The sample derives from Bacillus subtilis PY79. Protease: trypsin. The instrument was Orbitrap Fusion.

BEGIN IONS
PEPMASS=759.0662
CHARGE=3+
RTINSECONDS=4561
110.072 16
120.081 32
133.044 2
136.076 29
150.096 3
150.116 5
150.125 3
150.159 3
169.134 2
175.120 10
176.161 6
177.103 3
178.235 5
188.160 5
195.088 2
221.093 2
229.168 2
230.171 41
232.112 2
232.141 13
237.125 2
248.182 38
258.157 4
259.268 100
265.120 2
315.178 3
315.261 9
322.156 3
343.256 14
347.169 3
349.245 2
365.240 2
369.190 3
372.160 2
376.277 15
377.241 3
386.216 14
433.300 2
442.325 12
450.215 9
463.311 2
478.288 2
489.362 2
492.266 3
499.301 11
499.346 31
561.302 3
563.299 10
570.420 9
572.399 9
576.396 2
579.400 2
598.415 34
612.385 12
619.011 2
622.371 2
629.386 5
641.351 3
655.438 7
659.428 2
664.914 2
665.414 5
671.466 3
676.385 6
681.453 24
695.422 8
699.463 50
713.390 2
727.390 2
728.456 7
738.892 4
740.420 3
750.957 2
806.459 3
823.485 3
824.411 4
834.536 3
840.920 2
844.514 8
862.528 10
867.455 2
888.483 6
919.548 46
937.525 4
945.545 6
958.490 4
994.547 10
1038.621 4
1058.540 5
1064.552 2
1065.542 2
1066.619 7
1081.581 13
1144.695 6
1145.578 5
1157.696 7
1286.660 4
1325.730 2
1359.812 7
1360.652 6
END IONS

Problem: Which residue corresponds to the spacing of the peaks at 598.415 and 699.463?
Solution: A gap of 101.048 fits threonine (T), residue mass 101.048.

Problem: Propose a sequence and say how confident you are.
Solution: [TMT6plex]-IVGVTYGFSGNQM[Oxidation]LLQM[Oxidation]R
Conf.: very high

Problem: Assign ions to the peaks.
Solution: 699.463 b5 | 919.548 b7 | 230.171 intact tag | 598.415 b4 | 120.081 immonium F | 499.346 b3 | 136.076 immonium Y | 681.453 b5-H2O | 386.216 y3-CH4SO | 343.256 b1 | 612.385 y5-CH4SO | 442.325 b2 | 499.301 y4-CH4SO | 862.528 b6 | 175.120 y1 | 563.299 y4 | 315.261 a1 | 450.215 y3 | 570.420 a4 | 844.514 b6-H2O | 1066.619 b8 | 676.385 y5 | 1145.578 y10-CH4SO | 1058.540 y9-CH4SO | 258.157 y2-CH4SO | 1038.621 a8 | 322.156 y2 | 671.466 a5 | 834.536 a6

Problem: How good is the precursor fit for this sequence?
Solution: m/z calculated: 759.0641. Resulting error: +2.8 ppm.

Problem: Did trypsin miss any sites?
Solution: No, none.